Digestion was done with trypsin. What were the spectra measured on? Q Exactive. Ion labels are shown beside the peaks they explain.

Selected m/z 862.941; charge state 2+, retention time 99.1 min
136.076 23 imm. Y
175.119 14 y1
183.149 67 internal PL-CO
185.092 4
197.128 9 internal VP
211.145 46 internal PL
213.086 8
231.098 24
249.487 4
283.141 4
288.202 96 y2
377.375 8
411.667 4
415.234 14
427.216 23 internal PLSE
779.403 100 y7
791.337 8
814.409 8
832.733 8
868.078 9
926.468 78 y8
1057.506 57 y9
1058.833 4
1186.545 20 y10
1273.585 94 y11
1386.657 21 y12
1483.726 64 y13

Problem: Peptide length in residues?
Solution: 16 residues in total.

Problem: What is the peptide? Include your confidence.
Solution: AAVPLSEMFGYVGDLR, very high, 99%

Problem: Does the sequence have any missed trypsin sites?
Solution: No missed cleavages.

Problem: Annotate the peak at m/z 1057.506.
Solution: The peak at m/z 1057.506 belongs to y9, i.e. the last 9 residues (MFGYVGDLR), charge 1+.

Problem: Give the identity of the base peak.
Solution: The identity of the m/z 779.403 peak is y7: the last 7 residues (GYVGDLR), charge 1+.

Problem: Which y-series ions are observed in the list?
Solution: y1, y2, y7, y8, y9, y10, y11, y12 and y13.